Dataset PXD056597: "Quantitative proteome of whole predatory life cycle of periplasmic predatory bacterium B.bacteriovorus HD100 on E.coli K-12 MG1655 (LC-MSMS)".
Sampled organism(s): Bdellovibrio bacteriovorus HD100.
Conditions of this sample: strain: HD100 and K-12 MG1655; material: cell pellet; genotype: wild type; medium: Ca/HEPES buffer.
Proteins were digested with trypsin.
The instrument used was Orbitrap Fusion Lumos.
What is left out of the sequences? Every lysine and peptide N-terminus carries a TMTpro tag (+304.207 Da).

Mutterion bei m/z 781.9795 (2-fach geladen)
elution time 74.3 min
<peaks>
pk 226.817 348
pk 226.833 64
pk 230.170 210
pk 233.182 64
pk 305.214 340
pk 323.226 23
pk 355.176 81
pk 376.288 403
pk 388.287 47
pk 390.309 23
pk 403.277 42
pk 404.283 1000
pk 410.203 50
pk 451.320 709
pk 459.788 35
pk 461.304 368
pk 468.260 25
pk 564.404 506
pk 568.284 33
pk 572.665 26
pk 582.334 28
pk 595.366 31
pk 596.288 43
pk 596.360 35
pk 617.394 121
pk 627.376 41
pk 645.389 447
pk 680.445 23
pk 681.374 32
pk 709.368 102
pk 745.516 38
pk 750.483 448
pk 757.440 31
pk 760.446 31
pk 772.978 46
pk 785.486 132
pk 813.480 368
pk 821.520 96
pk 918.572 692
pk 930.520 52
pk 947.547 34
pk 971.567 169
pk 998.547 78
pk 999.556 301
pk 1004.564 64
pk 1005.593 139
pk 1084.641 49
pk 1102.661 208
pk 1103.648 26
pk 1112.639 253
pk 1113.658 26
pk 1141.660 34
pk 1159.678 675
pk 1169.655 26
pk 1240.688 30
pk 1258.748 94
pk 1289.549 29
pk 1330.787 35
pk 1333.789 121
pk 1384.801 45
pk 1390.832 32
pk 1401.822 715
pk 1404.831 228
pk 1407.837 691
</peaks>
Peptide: VGPSPAWLK (0.99)
Calculated mass: 1561.9477 Da; Precursor mass error: -2.1 ppm; Matched intensity: 67%; Cleavages seen: 7 of 8; Protein's organism: Bdellovibrio bacteriovorus; Measured neutral mass: 1561.944 Da; Order not shown by the fragments: P3-S4
Fragment matches:
mz,ion
404.28,b1
451.32,y1
918.57,y5
1159.68,y8
564.40,y2
750.48,y3
645.39,b4
376.29,a1
813.48,b6
461.30,b2
305.21,intact tag
999.56,b7
1112.64,b8
1102.66,y7
971.57,a7
785.49,a6
617.39,a4
821.52,y4
355.18,PAW internal
1084.64,y7-H2O
772.98,precursor-H2O^2
627.38,b4-H2O
459.79,y5^2
1141.66,y8-H2O
468.26,PAWL internal